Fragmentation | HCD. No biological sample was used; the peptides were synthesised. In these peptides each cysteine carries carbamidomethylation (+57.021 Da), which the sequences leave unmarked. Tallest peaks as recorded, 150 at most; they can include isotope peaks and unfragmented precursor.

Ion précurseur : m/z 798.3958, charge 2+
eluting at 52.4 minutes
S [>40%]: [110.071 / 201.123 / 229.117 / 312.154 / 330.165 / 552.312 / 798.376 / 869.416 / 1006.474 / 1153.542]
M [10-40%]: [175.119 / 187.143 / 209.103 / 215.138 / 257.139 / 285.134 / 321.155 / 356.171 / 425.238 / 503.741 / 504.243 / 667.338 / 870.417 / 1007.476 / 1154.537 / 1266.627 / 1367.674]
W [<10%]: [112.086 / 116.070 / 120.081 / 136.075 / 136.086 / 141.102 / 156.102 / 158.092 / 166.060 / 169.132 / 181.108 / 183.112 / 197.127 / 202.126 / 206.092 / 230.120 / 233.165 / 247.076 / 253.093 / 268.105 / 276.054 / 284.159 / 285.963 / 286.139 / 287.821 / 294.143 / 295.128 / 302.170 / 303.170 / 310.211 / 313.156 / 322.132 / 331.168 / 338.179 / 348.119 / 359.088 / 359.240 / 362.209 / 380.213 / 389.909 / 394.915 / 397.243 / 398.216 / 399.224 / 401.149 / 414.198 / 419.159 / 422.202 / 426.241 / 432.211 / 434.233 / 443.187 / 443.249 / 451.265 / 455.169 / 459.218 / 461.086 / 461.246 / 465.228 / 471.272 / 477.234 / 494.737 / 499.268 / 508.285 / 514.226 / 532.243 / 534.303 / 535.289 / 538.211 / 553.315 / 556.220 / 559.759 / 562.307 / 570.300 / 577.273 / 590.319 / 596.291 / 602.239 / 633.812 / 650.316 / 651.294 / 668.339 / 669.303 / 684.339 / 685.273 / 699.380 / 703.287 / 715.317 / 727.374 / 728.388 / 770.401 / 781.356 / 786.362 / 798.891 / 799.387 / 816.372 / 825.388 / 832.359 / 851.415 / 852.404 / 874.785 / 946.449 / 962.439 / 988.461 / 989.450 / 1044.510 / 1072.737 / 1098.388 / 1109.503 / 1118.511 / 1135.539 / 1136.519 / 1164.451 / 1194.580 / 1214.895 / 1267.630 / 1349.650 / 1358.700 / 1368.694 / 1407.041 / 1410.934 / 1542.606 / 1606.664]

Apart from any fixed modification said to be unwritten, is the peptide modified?
Modifications to report: none.

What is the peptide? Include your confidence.
DITLFHAMDTLYR, probability 99%

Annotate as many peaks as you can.
* 110.071 = H immonium
* 112.086 = R-NH3 immonium
* 120.081 = F immonium
* 136.075 = Y immonium
* 158.092 = y1-NH3
* 175.119 = y1
* 181.108 = internal-HA-CO
* 187.143 = internal-IT-CO
* 197.127 = internal-IT-H2O
* 201.123 = a2
* 202.126 = a2 isotope
* 209.103 = internal-HA
* 215.138 = internal-IT
* 229.117 = b2
* 230.120 = b2 isotope
* 247.076 = internal-MD
* 257.139 = internal-FH-CO
* 285.134 = internal-FH
* 286.139 = internal-FH isotope
* 302.170 = a3
* 303.170 = a3 isotope
* 312.154 = b3-H2O
* 313.156 = b3-H2O isotope
* 321.155 = y2-NH3
* 330.165 = b3
* 331.168 = b3 isotope
* 338.179 = y2
* 348.119 = internal-MDT
* 356.171 = internal-FHA
* 362.209 = internal-TLF
* 398.216 = internal-LFH
* 399.224 = internal-LFH isotope
* 419.159 = internal-AMDT
* 425.238 = b4-H2O
* 426.241 = b4-H2O isotope
* 443.249 = b4
* 451.265 = y3
* 455.169 = internal-HAMD
* 465.228 = b8^2+
* 494.737 = y8-H2O^2+
* 499.268 = internal-TLFH
* 503.741 = y8^2+
* 504.243 = y8^2+ isotope
* 534.303 = y4-H2O
* 535.289 = y4-NH3
* 552.312 = y4
* 553.315 = y4 isotope
* 577.273 = y9^2+
* 590.319 = b5
* 633.812 = y10^2+
* 650.316 = y5-NH3
* 667.338 = y5
* 668.339 = y5 isotope
* 684.339 = y11^2+
* 699.380 = a6
* 727.374 = b6
* 781.356 = y6-NH3
* 869.416 = y7
* 870.417 = y7 isotope
* 988.461 = y8-H2O
* 989.450 = y8-NH3
* 1006.474 = y8
* 1007.476 = y8 isotope
* 1135.539 = y9-H2O
* 1136.519 = y9-NH3
* 1153.542 = y9
* 1154.537 = y9 isotope
* 1266.627 = y10
* 1267.630 = y10 isotope
* 1367.674 = y11

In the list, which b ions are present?
b2, b3, b4, b5, b6 and b8.

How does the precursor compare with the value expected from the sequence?
A theoretical m/z of 798.3980 puts the error at -2.7 ppm.